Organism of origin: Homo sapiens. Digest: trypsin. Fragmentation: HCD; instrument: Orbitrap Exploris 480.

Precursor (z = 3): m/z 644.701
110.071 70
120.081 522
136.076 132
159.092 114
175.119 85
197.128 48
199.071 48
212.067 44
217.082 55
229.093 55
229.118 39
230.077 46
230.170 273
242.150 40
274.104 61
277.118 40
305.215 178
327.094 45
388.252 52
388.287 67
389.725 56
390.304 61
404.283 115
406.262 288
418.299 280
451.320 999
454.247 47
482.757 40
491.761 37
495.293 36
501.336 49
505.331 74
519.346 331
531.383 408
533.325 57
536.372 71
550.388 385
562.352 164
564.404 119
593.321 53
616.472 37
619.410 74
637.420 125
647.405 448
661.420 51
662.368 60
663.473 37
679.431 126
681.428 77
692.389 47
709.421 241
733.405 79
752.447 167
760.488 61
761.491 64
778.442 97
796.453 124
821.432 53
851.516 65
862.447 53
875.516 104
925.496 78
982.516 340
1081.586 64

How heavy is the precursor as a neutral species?
A neutral mass of 1931.081 Da follows from (m/z − 1.00728) × 3.

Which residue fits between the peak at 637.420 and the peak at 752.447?
The interval measures 115.027 and matches aspartate (D), residue mass 115.027.

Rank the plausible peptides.
[TMTpro]-VTGFSEGVVDSVK[TMTpro], high

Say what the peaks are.
immonium F (120.081), int(SE-H2O) (199.071), int(SE) (217.082), int(SEG) (274.104), intact tag (305.215), b1+ (404.283), y1+ (451.320), b2+ (505.331), y2+ (550.388), b3+ (562.352), y3-H2O+ (619.410), y3+ (637.420), a4+ (681.428), b4+ (709.421), y4+ (752.447), b5-H2O+ (778.442), b5+ (796.453), y5+ (851.516), b6+ (925.496), b7+ (982.516), b8+ (1081.586)
Probably co-isolated: [TMTpro]-TLQLDNNFEVK[TMTpro], 3+, precursor 643.70. Ions: b2+ (519.346), b3+ (647.405), y3+ (679.431), b4+ (760.488), b5+ (875.516)